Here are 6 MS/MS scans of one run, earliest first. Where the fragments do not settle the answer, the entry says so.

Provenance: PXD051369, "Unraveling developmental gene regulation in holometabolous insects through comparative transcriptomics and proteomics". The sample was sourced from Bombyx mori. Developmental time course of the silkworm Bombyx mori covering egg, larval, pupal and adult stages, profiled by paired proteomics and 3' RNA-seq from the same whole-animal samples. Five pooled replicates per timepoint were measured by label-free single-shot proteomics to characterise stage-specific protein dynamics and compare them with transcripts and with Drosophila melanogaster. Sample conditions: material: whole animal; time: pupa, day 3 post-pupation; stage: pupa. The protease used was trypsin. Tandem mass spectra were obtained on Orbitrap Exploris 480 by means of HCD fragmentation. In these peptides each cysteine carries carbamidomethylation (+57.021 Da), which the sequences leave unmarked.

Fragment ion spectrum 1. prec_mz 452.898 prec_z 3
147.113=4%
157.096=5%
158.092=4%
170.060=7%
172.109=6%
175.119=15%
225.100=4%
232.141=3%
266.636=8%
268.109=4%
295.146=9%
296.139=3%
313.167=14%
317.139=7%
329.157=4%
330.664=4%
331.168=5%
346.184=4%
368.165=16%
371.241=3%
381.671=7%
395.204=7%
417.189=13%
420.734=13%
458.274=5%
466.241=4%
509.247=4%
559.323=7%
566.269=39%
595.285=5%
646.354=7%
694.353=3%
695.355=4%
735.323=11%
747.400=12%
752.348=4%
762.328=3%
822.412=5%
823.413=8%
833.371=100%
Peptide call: HSAVHGAVESGFR selected as M+3
P(correct): 99%
Alternative assignments: none
Chemical formula: C58H88N20O18 | Theoretical neutral mass: 1352.6585 Da | Bond coverage: 9 of 12 | Protein: Amine oxidase domain-containing protein (101736057, A0A8R2C7N8)
Peak identities:
147.113=4% <unknown>
157.096=5% <unknown>
158.092=4% <y(1)-NH3>
170.060=7% <unknown>
172.109=6% <unknown>
175.119=15% <y(1)>
225.100=4% <b(2)>
232.141=3% <unknown>
266.636=8% <b(5)++>
268.109=4% <unknown>
295.146=9% <b(6)++>
296.139=3% <b(3)>
313.167=14% <unknown>
317.139=7% <unknown>
329.157=4% <unknown>
330.664=4% <b(7)++>
331.168=5% <b(7)++ 13C>
346.184=4% <unknown>
368.165=16% <unknown>
371.241=3% <unknown>
381.671=7% <unknown>
395.204=7% <b(4)>
417.189=13% <unknown>
420.734=13% <unknown>
458.274=5% <unknown>
466.241=4% <y(4)>
509.247=4% <unknown>
559.323=7% <unknown>
566.269=39% <unknown>
595.285=5% <y(5)>
646.354=7% <unknown>
694.353=3% <y(6)>
695.355=4% <y(6) 13C>
735.323=11% <unknown>
747.400=12% <unknown>
752.348=4% <unknown>
762.328=3% <unknown>
822.412=5% <y(8)>
823.413=8% <y(8) 13C>
833.371=100% <unknown>

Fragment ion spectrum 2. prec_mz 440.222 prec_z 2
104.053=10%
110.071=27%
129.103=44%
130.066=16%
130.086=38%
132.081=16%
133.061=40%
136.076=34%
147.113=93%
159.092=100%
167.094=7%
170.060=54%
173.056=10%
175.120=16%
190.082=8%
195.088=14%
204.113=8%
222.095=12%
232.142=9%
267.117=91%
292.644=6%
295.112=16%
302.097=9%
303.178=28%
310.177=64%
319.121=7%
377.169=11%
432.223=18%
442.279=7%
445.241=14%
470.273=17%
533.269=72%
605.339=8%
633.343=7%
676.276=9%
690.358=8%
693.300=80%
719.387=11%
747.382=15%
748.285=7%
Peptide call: DRVVYGGN
P(correct): 70%
Alternative assignments: none
Peak identities:
104.053=10% <unknown>
110.071=27% <unknown>
129.103=44% <unknown>
130.066=16% <unknown>
130.086=38% <unknown>
132.081=16% <unknown>
133.061=40% <y(1)>
136.076=34% <Y immonium>
147.113=93% <unknown>
159.092=100% <unknown>
167.094=7% <unknown>
170.060=54% <unknown>
173.056=10% <y(2)-NH3>
175.120=16% <unknown>
190.082=8% <y(2)>
195.088=14% <unknown>
204.113=8% <unknown>
222.095=12% <unknown>
232.142=9% <unknown>
267.117=91% <unknown>
292.644=6% <unknown>
295.112=16% <unknown>
302.097=9% <unknown>
303.178=28% <unknown>
310.177=64% <unknown>
319.121=7% <unknown>
377.169=11% <unknown>
432.223=18% <unknown>
442.279=7% <a(4)>
445.241=14% <unknown>
470.273=17% <b(4)>
533.269=72% <unknown>
605.339=8% <a(5)>
633.343=7% <b(5)>
676.276=9% <unknown>
690.358=8% <b(6)>
693.300=80% <unknown>
719.387=11% <a(7)>
747.382=15% <b(7)>
748.285=7% <unknown>

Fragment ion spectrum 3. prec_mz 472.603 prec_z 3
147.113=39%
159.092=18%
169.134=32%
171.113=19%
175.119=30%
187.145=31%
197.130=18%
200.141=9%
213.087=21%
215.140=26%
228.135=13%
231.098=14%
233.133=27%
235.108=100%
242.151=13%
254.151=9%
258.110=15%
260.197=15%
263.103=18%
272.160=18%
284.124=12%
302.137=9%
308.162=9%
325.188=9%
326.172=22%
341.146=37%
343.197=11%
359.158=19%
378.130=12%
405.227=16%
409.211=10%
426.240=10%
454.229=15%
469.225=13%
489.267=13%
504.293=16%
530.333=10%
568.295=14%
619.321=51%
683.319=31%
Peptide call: unidentified

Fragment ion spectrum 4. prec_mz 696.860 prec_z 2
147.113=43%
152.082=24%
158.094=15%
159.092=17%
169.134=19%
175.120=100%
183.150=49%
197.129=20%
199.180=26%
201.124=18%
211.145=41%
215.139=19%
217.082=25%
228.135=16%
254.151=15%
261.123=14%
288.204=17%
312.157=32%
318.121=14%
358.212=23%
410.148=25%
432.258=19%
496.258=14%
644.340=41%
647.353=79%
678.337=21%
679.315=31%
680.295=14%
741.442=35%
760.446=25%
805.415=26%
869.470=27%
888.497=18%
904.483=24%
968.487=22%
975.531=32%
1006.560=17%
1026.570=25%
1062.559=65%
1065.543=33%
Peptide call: DTISSQLPVFER selected as M+1
P(correct): 90%
Alternative assignments: none
Chemical formula: C61H98N16O21 | Theoretical neutral mass: 1390.7092 Da | Bond coverage: 7 of 11 | Protein: TOG domain-containing protein (A0A8R2LZP2)
Peak identities:
147.113=43% <unknown>
152.082=24% <unknown>
158.094=15% <y(1)-NH3>
159.092=17% <unknown>
169.134=19% <unknown>
175.120=100% <y(1)>
183.150=49% <unknown>
197.129=20% <unknown>
199.180=26% <unknown>
201.124=18% <unknown>
211.145=41% <unknown>
215.139=19% <unknown>
217.082=25% <b(2)>
228.135=16% <unknown>
254.151=15% <unknown>
261.123=14% <unknown>
288.204=17% <unknown>
312.157=32% <b(3)-H2O>
318.121=14% <unknown>
358.212=23% <unknown>
410.148=25% <unknown>
432.258=19% <unknown>
496.258=14% <unknown>
644.340=41% <unknown>
647.353=79% <y(5)>
678.337=21% <unknown>
679.315=31% <unknown>
680.295=14% <unknown>
741.442=35% <unknown>
760.446=25% <y(6)>
805.415=26% <unknown>
869.470=27% <unknown>
888.497=18% <y(7)>
904.483=24% <unknown>
968.487=22% <unknown>
975.531=32% <y(8)>
1006.560=17% <unknown>
1026.570=25% <unknown>
1062.559=65% <y(9)>
1065.543=33% <unknown>

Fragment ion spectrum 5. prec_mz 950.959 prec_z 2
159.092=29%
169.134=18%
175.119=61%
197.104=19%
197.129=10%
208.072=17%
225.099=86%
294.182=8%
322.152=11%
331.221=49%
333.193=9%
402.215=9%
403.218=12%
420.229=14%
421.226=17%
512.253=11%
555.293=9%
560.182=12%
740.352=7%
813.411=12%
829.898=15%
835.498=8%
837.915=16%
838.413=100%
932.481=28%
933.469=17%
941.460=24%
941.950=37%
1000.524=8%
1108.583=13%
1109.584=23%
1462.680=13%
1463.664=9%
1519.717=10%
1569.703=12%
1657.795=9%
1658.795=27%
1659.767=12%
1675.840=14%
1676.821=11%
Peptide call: SHPVWEMVMNELDRR selected as M+2
P(correct): 90%
Alternative assignments: none
Chemical formula: C81H127N25O24S2 | Theoretical neutral mass: 1897.8927 Da | Bond coverage: 6 of 14
Peak identities:
159.092=29% <W immonium>
169.134=18% <unknown>
175.119=61% <y(1)>
197.104=19% <a(2)>
197.129=10% <unknown>
208.072=17% <unknown>
225.099=86% <b(2)>
294.182=8% <unknown>
322.152=11% <b(3)>
331.221=49% <y(2)>
333.193=9% <unknown>
402.215=9% <unknown>
403.218=12% <unknown>
420.229=14% <unknown>
421.226=17% <b(4)>
512.253=11% <int PVWE>
555.293=9% <unknown>
560.182=12% <unknown>
740.352=7% <unknown>
813.411=12% <unknown>
829.898=15% <unknown>
835.498=8% <unknown>
837.915=16% <y(13)++>
838.413=100% <y(13)++ 13C>
932.481=28% <unknown>
933.469=17% <y(7)>
941.460=24% <unknown>
941.950=37% <unknown>
1000.524=8% <unknown>
1108.583=13% <unknown>
1109.584=23% <unknown>
1462.680=13% <unknown>
1463.664=9% <unknown>
1519.717=10% <unknown>
1569.703=12% <unknown>
1657.795=9% <y(13)-NH3>
1658.795=27% <y(13)-NH3 13C>
1659.767=12% <unknown>
1675.840=14% <unknown>
1676.821=11% <unknown>

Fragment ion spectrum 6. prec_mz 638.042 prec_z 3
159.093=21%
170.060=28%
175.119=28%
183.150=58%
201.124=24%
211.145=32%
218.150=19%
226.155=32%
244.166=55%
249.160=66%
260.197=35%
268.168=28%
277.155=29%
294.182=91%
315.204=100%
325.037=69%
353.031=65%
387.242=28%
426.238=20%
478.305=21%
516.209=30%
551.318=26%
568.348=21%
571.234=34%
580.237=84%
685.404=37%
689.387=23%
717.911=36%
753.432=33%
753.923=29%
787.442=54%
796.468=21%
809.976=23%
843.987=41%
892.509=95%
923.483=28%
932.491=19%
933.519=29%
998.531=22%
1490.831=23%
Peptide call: KPLGFPLDRPVVDALFK
P(correct): 90%
Alternative assignments: none
Chemical formula: C92H146N22O22 | Theoretical neutral mass: 1911.0982 Da | Bond coverage: 7 of 16 | Protein: Arylphorin (733005, Q1HPP4) | Peptide ends: one end was not made by the enzyme
Peak identities:
159.093=21% <unknown>
170.060=28% <unknown>
175.119=28% <unknown>
183.150=58% <unknown>
201.124=24% <unknown>
211.145=32% <unknown>
218.150=19% <unknown>
226.155=32% <b(2)>
244.166=55% <unknown>
249.160=66% <unknown>
260.197=35% <unknown>
268.168=28% <int PLG>
277.155=29% <y(2)-NH3>
294.182=91% <y(2)>
315.204=100% <unknown>
325.037=69% <unknown>
353.031=65% <unknown>
387.242=28% <unknown>
426.238=20% <b(8)-NH3++>
478.305=21% <y(4)>
516.209=30% <unknown>
551.318=26% <unknown>
568.348=21% <unknown>
571.234=34% <unknown>
580.237=84% <unknown>
685.404=37% <y(12)++>
689.387=23% <unknown>
717.911=36% <b(13)++>
753.432=33% <b(14)++>
753.923=29% <unknown>
787.442=54% <y(14)++>
796.468=21% <unknown>
809.976=23% <b(15)++>
843.987=41% <y(15)++>
892.509=95% <y(16)++>
923.483=28% <unknown>
932.491=19% <unknown>
933.519=29% <unknown>
998.531=22% <unknown>
1490.831=23% <unknown>